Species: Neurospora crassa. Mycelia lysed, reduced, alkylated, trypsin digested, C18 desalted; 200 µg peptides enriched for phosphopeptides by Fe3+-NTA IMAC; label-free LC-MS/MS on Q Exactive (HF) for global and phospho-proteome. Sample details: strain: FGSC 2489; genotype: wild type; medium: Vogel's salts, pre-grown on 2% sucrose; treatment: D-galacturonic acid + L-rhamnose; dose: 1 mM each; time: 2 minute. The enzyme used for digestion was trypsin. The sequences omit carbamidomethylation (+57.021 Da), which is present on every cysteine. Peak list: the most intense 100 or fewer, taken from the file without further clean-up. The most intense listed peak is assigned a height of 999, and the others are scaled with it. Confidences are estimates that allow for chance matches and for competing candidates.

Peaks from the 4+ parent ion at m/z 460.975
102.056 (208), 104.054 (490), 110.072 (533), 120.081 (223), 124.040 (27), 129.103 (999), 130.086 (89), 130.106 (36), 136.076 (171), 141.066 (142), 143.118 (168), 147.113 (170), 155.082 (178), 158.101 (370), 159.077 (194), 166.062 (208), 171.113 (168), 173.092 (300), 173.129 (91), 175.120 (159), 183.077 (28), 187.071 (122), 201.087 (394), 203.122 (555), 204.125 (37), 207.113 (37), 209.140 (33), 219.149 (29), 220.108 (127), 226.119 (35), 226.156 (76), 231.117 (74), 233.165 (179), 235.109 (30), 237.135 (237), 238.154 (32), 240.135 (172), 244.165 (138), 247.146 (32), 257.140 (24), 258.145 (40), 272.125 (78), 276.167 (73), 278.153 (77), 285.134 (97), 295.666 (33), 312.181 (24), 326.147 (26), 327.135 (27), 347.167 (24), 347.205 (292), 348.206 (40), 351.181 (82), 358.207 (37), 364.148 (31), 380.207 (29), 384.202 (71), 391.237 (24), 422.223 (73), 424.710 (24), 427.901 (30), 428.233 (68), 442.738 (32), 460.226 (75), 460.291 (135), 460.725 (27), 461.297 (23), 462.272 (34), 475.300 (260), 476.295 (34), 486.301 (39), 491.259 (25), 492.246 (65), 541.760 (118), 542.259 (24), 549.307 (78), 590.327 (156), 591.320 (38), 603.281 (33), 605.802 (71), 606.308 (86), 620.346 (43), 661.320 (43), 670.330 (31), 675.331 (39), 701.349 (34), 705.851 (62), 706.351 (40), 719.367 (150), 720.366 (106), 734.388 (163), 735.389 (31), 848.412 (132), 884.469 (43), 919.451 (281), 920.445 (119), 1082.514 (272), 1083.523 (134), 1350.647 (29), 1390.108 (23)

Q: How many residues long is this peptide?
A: Length: 16 residues.

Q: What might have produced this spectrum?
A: MVAEAEKYAEEDKATR
Match probability: 99%
Other possibilities: none in contention

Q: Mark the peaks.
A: imm. E (102.056); imm. M (104.054); imm. Y (136.076); y1 (175.120); a2 (203.122); a2 13C (204.125); b2 (231.117); y4(2+) (238.154); AEA internal (272.125); y2 (276.167); y5(2+) (295.666); y3 (347.205); y3 13C (348.206); y6-H2O(2+) (351.181); y7(2+) (424.710); y4 (475.300); AEKY internal (492.246); y9(2+) (541.760); y9(2+) 13C (542.259); y5 (590.327); y10(2+) (605.802); y10(2+) 13C (606.308); y11-H2O(2+) (661.320); y11(2+) (670.330); y12(2+) (705.851); y12(2+) 13C (706.351); y6 (719.367); y6 13C (720.366); y7 (848.412); y8 (919.451); y9 (1082.514); y9 13C (1083.523)

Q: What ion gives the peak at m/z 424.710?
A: The signal at m/z 424.710 is annotated y7(2+): the last 7 residues (EEDKATR), charge 2+.

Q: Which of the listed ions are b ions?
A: b2.